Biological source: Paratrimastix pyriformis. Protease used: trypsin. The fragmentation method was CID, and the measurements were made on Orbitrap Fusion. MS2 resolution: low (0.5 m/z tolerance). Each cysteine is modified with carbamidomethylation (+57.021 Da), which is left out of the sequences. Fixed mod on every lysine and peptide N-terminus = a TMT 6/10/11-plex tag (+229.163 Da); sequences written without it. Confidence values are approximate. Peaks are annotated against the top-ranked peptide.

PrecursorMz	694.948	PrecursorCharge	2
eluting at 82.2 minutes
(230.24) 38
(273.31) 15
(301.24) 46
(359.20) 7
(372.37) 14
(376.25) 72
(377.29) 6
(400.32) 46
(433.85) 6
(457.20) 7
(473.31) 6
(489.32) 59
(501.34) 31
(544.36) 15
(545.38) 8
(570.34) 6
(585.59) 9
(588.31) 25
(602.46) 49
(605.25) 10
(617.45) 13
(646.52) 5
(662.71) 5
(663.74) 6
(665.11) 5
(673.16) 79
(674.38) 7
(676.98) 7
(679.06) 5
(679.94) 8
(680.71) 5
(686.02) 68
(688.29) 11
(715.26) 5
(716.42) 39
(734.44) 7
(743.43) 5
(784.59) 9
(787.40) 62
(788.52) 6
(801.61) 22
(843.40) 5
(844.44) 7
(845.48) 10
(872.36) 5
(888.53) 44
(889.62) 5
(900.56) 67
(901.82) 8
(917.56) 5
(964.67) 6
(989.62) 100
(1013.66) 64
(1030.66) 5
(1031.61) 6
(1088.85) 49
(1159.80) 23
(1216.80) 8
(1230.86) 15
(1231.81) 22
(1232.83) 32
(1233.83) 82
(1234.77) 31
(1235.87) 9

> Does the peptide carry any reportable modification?
Nope.

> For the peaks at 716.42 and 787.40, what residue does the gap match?
Gap: 70.98 | Match: alanine (A) | Residue mass: 71.04

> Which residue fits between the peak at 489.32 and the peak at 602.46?
Here the gap is 113.14, a match for leucine or isoleucine (L/I) with its residue mass of 113.08.

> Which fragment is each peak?
y1 +K (376.25); y2 +L (489.32); y3 +L (602.46); y5 +QA (801.61); y6 +S (888.53); y7 +T (989.62); y8 +V (1088.85); b1 +A (301.24); b2 +V (400.32); b3 +T (501.34); b4 +S (588.31); b5 +Q (716.42); b6 +A (787.40); b7 +L (900.56); b8 +L (1013.66); y1-NH3 (359.20); y5-NH3 (784.59); b4-H2O (570.34); a1 (273.31); a2 (372.37); a3 (473.31); p-H2O 2+ (686.02); y1 iso1 (377.29); b6 iso1 (788.52); y6 iso1 (889.62)

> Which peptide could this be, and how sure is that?
AVTSQALLK, secure

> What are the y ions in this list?
y1, y2, y3, y5, y6, y7 and y8.